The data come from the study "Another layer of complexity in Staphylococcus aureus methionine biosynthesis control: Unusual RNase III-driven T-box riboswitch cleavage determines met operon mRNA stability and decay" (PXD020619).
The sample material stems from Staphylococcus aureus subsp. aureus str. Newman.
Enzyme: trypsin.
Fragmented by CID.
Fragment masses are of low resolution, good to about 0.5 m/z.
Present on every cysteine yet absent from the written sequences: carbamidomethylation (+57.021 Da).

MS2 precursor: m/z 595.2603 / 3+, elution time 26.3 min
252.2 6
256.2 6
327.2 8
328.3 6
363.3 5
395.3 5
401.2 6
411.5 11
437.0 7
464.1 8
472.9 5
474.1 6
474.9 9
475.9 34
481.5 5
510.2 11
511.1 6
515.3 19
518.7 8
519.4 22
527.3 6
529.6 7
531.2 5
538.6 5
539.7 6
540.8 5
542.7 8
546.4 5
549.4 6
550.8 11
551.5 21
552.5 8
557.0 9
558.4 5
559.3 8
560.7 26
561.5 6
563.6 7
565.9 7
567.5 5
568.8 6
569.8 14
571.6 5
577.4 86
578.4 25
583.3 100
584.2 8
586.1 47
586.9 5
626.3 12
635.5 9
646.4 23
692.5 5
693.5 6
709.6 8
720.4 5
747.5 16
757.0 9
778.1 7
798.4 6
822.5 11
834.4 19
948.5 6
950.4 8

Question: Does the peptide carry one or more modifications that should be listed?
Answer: Yes. Modification(s): a heavy SILAC label on R15.

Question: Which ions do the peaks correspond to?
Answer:
y3 +ESR[Label:13C(6)15N(4)]	401.2
y4 +N	515.3
y5 +M	646.4
y6 +T	747.5
y7 +S	834.4
b6	693.5
b7 +E	822.5
b8 +Q	950.4
b8²⁺	475.9
b9²⁺ +S	519.4
b10²⁺ +T	569.8
b11²⁺ +M	635.5
b12²⁺ +N	692.5
b13²⁺ +E	757.0
b11-H2O²⁺	626.3
a3	252.2

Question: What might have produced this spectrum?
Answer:
1) AHAHEFEQSTMNESR[Label:13C(6)15N(4)] - 99%

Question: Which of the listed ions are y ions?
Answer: y3, y4, y5, y6 and y7.

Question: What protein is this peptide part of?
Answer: Lipid II isoglutaminyl synthase (glutamine-hydrolyzing) subunit MurT (murT, A0A0H3JUU7), residues 186 to 200.